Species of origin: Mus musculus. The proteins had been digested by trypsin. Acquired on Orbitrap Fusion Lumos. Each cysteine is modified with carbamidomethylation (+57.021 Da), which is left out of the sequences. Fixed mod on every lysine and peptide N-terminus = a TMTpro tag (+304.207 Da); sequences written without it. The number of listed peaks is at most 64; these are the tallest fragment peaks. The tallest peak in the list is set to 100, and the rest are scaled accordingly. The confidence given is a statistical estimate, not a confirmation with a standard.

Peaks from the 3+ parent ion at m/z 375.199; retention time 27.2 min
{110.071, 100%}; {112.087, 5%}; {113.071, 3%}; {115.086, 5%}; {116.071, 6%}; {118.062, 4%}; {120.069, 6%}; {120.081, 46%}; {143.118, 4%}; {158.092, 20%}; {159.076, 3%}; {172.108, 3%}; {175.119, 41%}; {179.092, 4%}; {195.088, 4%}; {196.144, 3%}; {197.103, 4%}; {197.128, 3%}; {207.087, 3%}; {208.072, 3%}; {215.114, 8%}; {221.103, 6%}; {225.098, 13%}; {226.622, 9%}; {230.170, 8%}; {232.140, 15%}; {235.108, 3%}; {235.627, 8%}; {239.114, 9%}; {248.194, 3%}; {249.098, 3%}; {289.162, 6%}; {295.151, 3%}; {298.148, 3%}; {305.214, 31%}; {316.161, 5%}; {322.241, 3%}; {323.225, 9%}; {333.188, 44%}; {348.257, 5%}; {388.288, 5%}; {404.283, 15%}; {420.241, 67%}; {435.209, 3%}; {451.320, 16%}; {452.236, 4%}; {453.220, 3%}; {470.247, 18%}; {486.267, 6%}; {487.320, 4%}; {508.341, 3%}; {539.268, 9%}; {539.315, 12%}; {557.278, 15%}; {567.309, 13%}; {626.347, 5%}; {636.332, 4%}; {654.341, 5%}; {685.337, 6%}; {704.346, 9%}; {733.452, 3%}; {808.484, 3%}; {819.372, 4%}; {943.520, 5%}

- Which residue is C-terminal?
  Arginine (R).

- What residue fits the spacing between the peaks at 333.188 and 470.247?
  A gap of 137.059 fits histidine (H), residue mass 137.059.

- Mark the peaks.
  imm(H) at 110.071 | imm(R-NH3) at 112.087 | imm(F) at 120.081 | y1-NH3 at 158.092 | TG internal at 159.076 | y1 at 175.119 | SH-CO internal at 197.103 | SH-H2O internal at 207.087 | y2-NH3 at 215.114 | HT-H2O internal at 221.103 | SH internal at 225.098 | y4-H2O++ at 226.622 | y2 at 232.140 | FS internal at 235.108 | y4++ at 235.627 | HT internal at 239.114 | whole tag at 305.214 | y3-NH3 at 316.161 | y3 at 333.188 | b1 at 420.241 | y4-H2O at 452.236 | y4-NH3 at 453.220 | y4 at 470.247 | y5-H2O at 539.268 | a2 at 539.315 | y5 at 557.278 | b2 at 567.309 | a3 at 626.347 | b3-H2O at 636.332 | b3 at 654.341 | y6 at 704.346

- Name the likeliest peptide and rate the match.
  DFSHTGR - 99%